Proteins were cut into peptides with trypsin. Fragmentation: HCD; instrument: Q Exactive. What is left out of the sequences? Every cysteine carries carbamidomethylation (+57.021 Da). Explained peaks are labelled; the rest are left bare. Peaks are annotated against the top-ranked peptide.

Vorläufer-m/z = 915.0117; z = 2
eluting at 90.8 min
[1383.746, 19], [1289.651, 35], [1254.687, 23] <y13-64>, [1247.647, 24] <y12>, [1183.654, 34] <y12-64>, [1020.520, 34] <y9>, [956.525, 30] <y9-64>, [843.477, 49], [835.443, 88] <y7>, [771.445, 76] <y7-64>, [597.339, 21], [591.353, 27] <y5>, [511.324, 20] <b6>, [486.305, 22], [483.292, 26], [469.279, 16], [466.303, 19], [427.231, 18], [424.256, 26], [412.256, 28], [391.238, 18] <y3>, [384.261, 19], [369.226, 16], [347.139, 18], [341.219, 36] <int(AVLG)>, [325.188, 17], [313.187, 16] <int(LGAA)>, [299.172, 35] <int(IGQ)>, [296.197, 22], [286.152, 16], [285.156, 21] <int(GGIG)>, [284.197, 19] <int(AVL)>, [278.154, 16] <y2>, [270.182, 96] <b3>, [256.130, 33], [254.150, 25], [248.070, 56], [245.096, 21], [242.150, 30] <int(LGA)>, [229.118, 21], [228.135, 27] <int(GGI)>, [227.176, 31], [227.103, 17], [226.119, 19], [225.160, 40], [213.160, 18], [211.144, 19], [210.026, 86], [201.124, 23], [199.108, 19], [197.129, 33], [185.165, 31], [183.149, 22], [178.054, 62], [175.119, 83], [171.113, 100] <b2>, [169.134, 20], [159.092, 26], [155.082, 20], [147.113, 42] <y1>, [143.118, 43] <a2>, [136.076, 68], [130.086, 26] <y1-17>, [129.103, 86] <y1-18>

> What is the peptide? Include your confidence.
VAVLGAAGGIGQPM(+15.99)SLLMK (98%)

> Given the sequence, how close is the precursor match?
Theory gives m/z 915.0048; the error is then +7.5 ppm.

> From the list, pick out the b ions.
b2, b3 and b6.

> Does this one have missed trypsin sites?
The peptide contains none.